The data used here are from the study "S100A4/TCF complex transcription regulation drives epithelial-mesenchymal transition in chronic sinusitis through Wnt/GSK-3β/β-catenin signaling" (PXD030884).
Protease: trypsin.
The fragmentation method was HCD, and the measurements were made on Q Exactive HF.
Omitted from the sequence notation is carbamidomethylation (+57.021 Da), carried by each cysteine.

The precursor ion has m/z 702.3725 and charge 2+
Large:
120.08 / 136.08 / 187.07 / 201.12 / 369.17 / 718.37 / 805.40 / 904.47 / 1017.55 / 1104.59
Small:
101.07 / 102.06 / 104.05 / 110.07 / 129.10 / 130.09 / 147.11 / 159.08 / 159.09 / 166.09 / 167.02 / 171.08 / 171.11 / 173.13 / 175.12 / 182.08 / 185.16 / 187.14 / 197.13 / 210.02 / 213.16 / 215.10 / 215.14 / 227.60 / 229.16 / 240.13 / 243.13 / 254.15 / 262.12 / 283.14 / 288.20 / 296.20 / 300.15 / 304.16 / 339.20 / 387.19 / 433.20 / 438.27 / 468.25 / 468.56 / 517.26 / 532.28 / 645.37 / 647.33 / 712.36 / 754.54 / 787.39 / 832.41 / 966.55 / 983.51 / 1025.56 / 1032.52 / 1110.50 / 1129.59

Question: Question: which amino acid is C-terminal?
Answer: Arginine (R).

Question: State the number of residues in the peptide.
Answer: The peptide is 13 residues long.

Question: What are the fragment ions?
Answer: 175.12 (y1), 304.16 (y2), 433.20 (y3), 647.33 (y5), 718.37 (y6), 805.40 (y7), 904.47 (y8), 1017.55 (y9), 1104.59 (y10), 187.07 (b2), 300.15 (b3), 387.19 (b4), 787.39 (y7-H2O), 369.17 (b4-H2O), 159.08 (a2), 173.13 (LS-CO internal), 185.16 (LV-CO internal), 187.14 (TL-CO internal), 197.13 (TL-H2O internal), 201.12 (LS internal), 213.16 (LV internal), 215.14 (TL internal), 243.13 (EL internal), 102.06 (imm E)

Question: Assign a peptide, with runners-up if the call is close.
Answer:
1. GELSLVSATLEER, 99%

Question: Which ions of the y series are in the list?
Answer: y1, y2, y3, y5, y6, y7, y8, y9 and y10.

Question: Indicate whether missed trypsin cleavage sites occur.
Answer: No missed cleavages.

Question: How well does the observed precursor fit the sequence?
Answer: Calculation gives m/z 702.3725, hence an error of +0.1 ppm.

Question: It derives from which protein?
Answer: Biliverdin reductase A (BLVRA, P53004), residues 181 to 193.